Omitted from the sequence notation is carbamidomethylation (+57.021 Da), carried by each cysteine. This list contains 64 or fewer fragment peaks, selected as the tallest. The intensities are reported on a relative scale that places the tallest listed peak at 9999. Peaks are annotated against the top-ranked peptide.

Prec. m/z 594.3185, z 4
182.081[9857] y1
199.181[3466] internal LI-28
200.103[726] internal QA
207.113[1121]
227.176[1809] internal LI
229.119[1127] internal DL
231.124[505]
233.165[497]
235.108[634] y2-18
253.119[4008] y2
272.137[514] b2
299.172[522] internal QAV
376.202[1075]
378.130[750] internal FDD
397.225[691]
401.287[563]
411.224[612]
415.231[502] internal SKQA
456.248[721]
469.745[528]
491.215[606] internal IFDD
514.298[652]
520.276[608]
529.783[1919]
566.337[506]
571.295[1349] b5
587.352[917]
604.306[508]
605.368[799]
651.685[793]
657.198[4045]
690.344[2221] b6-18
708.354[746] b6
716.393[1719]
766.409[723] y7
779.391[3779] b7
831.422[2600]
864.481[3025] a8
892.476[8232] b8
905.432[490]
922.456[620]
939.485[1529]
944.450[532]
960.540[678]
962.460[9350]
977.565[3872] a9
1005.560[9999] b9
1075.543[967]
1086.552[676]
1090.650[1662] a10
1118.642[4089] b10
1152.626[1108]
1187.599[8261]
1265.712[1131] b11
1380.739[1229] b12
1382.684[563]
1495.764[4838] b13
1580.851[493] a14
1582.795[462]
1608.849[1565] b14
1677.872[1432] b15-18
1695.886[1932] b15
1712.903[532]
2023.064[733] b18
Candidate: RDNGKHALIIFDDLSKQAVAY
Estimated confidence: 99%
Could also be: none found
Mods: none
Monoisotopic mass: 2373.2441 Da
Mass error: +0.3 ppm
Intensity explained: 62%
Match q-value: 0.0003
Protein match: ATP synthase subunit alpha, mitochondrial (atp-1, Q9XXK1)
Position in protein: 286-306
Species: Caenorhabditis elegans
Residues whose order the peaks leave open: R1-D2, N3-K5, K16-A18

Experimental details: organism=Caenorhabditis elegans. Conditions of this sample: strain: syp-4::ha(ie29); gfp::cosa-1(meIs8); genotype: HA-tagged SYP-4, GFP-tagged COSA-1; material: meiotic nuclei from germline; time: young adult (48 hours after L1); medium: peptone-enriched nematode growth medium with E. coli OP50; treatment: bait: anti-HA antibody (SYP-4::HA); extract: anti-HA immunoprecipitation, in-gel digestion. The proteins underwent chymotrypsin digestion.